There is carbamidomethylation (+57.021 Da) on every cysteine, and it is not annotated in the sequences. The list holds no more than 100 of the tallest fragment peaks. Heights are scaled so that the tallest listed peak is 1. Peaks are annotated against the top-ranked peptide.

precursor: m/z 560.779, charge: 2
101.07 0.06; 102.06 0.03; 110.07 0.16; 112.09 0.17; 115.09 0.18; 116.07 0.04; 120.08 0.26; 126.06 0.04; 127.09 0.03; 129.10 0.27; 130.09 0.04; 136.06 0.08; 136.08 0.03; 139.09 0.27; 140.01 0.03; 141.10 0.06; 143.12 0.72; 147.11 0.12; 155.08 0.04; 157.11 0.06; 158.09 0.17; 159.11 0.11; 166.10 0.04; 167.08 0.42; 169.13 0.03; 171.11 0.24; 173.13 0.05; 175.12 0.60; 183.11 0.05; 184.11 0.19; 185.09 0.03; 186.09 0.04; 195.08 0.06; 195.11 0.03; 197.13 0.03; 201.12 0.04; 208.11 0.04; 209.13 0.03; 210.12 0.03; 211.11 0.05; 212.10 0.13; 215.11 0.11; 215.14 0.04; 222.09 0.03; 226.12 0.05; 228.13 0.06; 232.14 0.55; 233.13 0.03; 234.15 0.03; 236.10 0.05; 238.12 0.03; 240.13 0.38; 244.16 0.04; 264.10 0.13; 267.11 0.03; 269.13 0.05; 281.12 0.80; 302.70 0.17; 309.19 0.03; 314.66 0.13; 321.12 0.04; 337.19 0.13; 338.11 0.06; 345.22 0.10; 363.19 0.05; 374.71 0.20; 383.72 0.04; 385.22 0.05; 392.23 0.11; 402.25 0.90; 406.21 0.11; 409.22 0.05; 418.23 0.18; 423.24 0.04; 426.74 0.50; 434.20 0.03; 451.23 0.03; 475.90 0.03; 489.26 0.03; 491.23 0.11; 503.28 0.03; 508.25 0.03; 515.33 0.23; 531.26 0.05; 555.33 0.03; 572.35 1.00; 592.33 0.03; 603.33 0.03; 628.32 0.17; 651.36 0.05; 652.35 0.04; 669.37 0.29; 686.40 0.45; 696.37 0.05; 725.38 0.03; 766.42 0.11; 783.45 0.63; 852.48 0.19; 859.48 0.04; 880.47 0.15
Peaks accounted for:
- 112.09: R-NH3 immonium
- 143.12: a2
- 157.11: y1-H2O
- 158.09: y1-NH3
- 171.11: b2
- 175.12: y1
- 184.11: int(PN-CO)
- 212.10: int(PN)
- 215.11: y2-NH3
- 228.13: int(GLG)
- 232.14: y2
- 240.13: b3-H3PO4
- 269.13: int(PNG)
- 337.19: b4-H3PO4
- 338.11: b3
- 345.22: y3
- 385.22: y4-NH3
- 392.23: y8²⁺
- 402.25: y4
- 426.74: y9-H3PO4²⁺
- 451.23: b5-H3PO4
- 508.25: b6-H3PO4
- 515.33: y5
- 555.33: y6-NH3
- 572.35: y6
- 669.37: y7-NH3
- 686.40: y7
- 766.42: y8-NH3
- 783.45: y8
- 852.48: y9-H3PO4
Putative IDs:
  GIS[Phospho]PNGLGIGR - very high
Explained intensity: 58%
Backbone bonds with an ion: 9 of 10
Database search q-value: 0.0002
Protein: Uncharacterized protein (NCU04862, Q7S383)
Protein positions: 270-280
Protein's organism: Neurospora crassa

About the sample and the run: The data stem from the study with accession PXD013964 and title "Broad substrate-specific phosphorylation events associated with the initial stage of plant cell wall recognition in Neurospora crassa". In terms of species, the sample is from Neurospora crassa. Experimental condition: strain: FGSC 2489; genotype: wild type; medium: Vogel's salts, pre-grown on 2% sucrose; treatment: D-glucose; dose: 2 mM; time: 2 minute; extract: IMAC phosphopeptide enrichment. Protease: trypsin. The spectra were recorded on Q Exactive.